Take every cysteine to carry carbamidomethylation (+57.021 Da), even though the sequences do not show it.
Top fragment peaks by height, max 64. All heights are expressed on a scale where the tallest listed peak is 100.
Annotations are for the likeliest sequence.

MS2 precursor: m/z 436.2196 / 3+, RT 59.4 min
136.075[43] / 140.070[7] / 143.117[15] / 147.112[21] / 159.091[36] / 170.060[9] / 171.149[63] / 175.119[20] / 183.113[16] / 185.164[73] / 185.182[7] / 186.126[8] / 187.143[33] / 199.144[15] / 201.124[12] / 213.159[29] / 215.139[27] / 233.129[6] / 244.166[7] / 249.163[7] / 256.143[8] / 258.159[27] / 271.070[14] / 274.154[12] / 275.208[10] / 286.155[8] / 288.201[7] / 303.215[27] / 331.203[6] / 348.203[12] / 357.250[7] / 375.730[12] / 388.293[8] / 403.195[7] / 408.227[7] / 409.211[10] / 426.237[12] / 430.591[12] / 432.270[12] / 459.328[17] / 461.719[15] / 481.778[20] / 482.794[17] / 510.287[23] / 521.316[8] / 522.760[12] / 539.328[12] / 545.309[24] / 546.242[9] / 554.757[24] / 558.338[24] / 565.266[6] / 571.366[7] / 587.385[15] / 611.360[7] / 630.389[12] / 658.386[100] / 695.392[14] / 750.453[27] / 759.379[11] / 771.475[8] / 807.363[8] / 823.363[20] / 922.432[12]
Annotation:
  175.12 y1 +R
  303.22 y2 +K
  823.36 y6
  922.43 y7 +V
  461.72 y7²⁺
  554.76 y8²⁺ +W
  403.20 y9³⁺ +V
  199.14 b2 +VV
  522.76 y8-CH4SO²⁺
  546.24 y8-NH3²⁺
  171.15 a2
  159.09 immonium W
Leading candidate: VVWVEEM[Oxidation]DKR
Probability: 99%
Modified residues: oxidation on M7 | Theoretical neutral mass: 1305.6387 Da | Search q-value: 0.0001 | Order not fixed by the main ion series: E5-D8
Probably co-isolated: QTLTIYQALKK (3+, m/z 436.26): y1 147.11, y2 275.21, y3 388.29, y4 459.33, y5 587.39, y6 750.45

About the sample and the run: The sample was sourced from Cricetulus griseus. Conditions of this sample: strain: CHO-K1 (monoclonal antibody producing); material: cells; medium: SFM-II; treatment: 37 °C (no shift). The proteins were cleaved with trypsin. Note that the data were acquired on Orbitrap Eclipse with HCD fragmentation.